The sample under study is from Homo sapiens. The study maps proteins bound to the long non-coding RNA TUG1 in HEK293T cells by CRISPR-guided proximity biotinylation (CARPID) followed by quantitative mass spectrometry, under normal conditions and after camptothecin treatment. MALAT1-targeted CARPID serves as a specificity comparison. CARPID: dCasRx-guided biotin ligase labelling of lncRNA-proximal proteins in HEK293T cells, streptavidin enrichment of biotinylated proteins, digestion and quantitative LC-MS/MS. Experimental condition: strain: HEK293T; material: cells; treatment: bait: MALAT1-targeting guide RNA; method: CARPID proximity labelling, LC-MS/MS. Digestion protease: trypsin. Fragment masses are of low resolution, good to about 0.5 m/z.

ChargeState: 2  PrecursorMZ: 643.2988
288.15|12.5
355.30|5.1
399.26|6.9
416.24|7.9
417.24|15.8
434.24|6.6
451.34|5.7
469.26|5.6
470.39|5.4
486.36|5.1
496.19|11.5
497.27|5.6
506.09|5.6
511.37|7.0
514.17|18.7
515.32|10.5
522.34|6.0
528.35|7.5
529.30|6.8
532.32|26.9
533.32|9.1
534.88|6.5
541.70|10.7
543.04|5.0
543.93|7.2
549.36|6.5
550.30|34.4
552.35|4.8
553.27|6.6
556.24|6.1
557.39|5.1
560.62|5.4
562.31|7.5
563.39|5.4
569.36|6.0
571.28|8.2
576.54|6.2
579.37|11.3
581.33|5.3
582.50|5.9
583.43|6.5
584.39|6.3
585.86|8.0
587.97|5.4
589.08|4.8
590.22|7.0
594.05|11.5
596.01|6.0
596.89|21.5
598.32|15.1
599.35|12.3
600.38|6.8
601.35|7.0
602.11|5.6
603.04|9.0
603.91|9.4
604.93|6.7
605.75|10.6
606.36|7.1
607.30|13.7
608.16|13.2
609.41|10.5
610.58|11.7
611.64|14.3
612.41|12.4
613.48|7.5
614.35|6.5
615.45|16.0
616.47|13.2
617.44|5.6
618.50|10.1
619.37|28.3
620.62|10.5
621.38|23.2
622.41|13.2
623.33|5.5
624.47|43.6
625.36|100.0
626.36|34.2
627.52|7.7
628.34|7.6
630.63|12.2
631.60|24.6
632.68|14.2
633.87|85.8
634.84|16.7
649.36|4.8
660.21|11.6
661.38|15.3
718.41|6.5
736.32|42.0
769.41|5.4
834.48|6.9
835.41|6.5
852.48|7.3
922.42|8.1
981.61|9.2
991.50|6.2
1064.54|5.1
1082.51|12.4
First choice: YLSSVSSQETQG, almost certain
Elemental formula: C53H84N14O23 | Calculated mass: 1284.5834 Da | Error: -0.3 ppm | Protein match: Methylcrotonoyl-CoA carboxylase subunit alpha, mitochondrial (MCCC1, Q96RQ3) | Protein's organism: Homo sapiens | Measured neutral mass: 1284.583 Da | Residues whose order the peaks leave open: Y1-S3, Q11-G12
Ion assignments: 434.24 y4; 562.31 y5; 649.36 y6; 736.32 y7; 922.42 y9; 451.34 b4; 550.30 b5; 852.48 b8; 981.61 b9; 1082.51 b10; 288.15 y3-NH3; 416.24 y4-H2O; 417.24 y4-NH3; 991.50 y10-H2O; 532.32 b5-H2O; 619.37 b6-H2O; 834.48 b8-H2O; 1064.54 b10-H2O; 522.34 a5; 633.87 prec-H2O^2; 533.32 b5-H2O iso1